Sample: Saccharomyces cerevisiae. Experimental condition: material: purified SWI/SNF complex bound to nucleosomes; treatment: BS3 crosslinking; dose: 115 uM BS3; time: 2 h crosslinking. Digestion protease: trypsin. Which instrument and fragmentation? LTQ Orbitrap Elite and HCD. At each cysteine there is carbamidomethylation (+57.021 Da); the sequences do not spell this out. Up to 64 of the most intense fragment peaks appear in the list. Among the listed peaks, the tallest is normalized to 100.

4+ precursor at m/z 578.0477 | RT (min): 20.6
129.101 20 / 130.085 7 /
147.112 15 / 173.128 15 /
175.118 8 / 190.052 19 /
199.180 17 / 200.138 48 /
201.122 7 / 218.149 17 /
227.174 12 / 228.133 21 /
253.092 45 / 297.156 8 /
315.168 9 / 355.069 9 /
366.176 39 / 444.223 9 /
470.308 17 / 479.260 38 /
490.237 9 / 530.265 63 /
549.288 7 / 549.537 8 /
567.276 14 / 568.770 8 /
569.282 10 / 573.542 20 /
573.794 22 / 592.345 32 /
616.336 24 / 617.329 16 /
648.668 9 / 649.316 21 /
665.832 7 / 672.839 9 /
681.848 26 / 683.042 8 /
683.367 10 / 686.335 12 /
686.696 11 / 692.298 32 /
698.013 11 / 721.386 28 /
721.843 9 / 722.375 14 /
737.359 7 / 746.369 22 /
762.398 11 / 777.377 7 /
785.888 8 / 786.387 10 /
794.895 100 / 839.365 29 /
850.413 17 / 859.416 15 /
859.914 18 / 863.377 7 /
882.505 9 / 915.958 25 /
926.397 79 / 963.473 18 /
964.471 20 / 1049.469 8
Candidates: {"DHLIIEPEEEKSKREEEAK": "very high, 99%"}
Error: +3.0 ppm
Explained intensity: 60%
Backbone bonds with an ion: 11 of 18
Measured neutral mass: 2308.162 Da
Peak labels:
129.101 20 [y1-H2O] / 130.085 7 [y1-NH3] /
147.112 15 [y1] / 173.128 15 [n/a] /
175.118 8 [n/a] / 190.052 19 [n/a] /
199.180 17 [internal LI-CO] / 200.138 48 [y2-H2O] /
201.122 7 [y2-NH3] / 218.149 17 [y2] /
227.174 12 [internal LI] / 228.133 21 [n/a] /
253.092 45 [b2] / 297.156 8 [n/a] /
315.168 9 [n/a] / 355.069 9 [n/a] /
366.176 39 [b3] / 444.223 9 [n/a] /
470.308 17 [n/a] / 479.260 38 [b4] /
490.237 9 [n/a] / 530.265 63 [y13 3+] /
549.288 7 [y18 4+] / 549.537 8 [y18 4+ isotope] /
567.276 14 [n/a] / 568.770 8 [n/a] /
569.282 10 [n/a] / 573.542 20 [precursor-H2O 4+] /
573.794 22 [precursor-NH3 4+] / 592.345 32 [b5] /
616.336 24 [n/a] / 617.329 16 [y10 2+] /
648.668 9 [y16 3+] / 649.316 21 [n/a] /
665.832 7 [n/a] / 672.839 9 [y11-H2O 2+] /
681.848 26 [y11 2+] / 683.042 8 [n/a] /
683.367 10 [n/a] / 686.335 12 [n/a] /
686.696 11 [n/a] / 692.298 32 [n/a] /
698.013 11 [b17 3+] / 721.386 28 [b6] /
721.843 9 [n/a] / 722.375 14 [n/a] /
737.359 7 [y12-H2O 2+] / 746.369 22 [y12 2+] /
762.398 11 [n/a] / 777.377 7 [n/a] /
785.888 8 [y13-H2O 2+] / 786.387 10 [y13-NH3 2+] /
794.895 100 [y13 2+] / 839.365 29 [n/a] /
850.413 17 [y14-H2O 2+] / 859.416 15 [y14 2+] /
859.914 18 [y14 2+ isotope] / 863.377 7 [n/a] /
882.505 9 [n/a] / 915.958 25 [y15 2+] /
926.397 79 [n/a] / 963.473 18 [n/a] /
964.471 20 [n/a] / 1049.469 8 [n/a]